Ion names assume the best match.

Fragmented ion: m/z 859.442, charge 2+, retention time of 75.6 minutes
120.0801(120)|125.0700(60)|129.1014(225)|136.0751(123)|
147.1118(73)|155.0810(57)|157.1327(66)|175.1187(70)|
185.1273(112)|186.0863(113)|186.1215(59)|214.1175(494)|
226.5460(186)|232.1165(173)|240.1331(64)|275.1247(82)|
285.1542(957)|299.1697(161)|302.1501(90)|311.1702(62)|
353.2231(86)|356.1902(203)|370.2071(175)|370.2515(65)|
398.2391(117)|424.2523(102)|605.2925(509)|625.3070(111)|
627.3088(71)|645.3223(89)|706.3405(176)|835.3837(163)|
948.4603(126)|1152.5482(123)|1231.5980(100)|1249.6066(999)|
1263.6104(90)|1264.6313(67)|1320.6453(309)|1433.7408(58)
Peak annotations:
y1 147.1118
y5 605.2925
y6 706.3405
y7 835.3837
y8 948.4603
y10 1152.5482
y11 1249.6066
y11^2 625.3070
y12 1320.6453
b2 214.1175
b3 285.1542
b4 398.2391
y1-H2O 129.1014
y11-H2O 1231.5980
a2 186.1215
internal PG 155.0810
internal AI-CO 157.1327
internal AI 185.1273
internal NA 186.0863
internal NAI 299.1697
internal PGF 302.1501
internal NAIA 370.2071
internal PGFIET 645.3223
F immonium 120.0801
Best hit: VNAIAPGFIETPMTEK [0.99]
Modifications: none | Chemical formula: C77H124N18O24S | Cleavages seen: 10 of 15 | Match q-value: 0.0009 | Order not fixed by the main ion series: V1-N2, G7-F8, P12-E15

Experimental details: The analysed material came from Fervidobacterium pennivorans DSM 9078. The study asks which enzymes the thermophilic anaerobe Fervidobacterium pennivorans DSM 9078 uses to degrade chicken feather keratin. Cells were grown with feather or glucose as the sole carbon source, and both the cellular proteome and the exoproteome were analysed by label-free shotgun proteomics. Experimental condition: strain: DSM 9078; genome: CP003260. The peptides result from digestion with trypsin. Instrument | Orbitrap Exploris 480.